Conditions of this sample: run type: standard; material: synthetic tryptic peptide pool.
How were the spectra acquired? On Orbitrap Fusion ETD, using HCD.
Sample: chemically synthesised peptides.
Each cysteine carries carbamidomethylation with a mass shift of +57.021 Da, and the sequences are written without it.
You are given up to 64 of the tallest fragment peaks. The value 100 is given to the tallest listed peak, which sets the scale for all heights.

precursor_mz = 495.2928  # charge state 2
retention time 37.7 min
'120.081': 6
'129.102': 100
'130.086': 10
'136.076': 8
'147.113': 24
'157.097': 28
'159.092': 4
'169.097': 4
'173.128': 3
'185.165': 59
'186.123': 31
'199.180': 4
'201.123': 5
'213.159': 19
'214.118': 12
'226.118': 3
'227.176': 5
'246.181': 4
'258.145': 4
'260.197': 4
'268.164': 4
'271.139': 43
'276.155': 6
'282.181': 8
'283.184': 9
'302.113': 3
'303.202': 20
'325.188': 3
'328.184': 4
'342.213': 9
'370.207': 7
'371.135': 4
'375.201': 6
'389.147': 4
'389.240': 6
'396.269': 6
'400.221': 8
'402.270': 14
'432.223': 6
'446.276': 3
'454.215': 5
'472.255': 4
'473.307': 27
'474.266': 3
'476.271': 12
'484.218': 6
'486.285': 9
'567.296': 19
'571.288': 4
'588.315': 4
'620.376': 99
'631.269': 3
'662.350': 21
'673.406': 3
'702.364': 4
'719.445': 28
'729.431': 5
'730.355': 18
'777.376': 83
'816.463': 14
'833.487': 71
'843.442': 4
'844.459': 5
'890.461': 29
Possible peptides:
* GVNVFAVGVK [secure, 99%]
Calculated monoisotopic mass: 988.5706 Da; Precursor error: +0.5 ppm; Explained intensity: 58%; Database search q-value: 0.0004; Neutral mass: 988.571 Da; Stretches of unproven order: G1-V2
Fragment ions:
mz,ion
120.08,immonium F
129.10,a2
130.09,y1-NH3
147.11,y1
157.10,b2
186.12,internal VN-CO
214.12,internal VN
246.18,y2
271.14,b3
303.20,y3
342.21,a4
370.21,b4
375.20,internal FAVG
402.27,y4
432.22,internal NVFA
473.31,y5
486.29,precursor-H2O^2+
571.29,b6-NH3
588.32,b6
620.38,y6
719.45,y7
816.46,y8-NH3
833.49,y8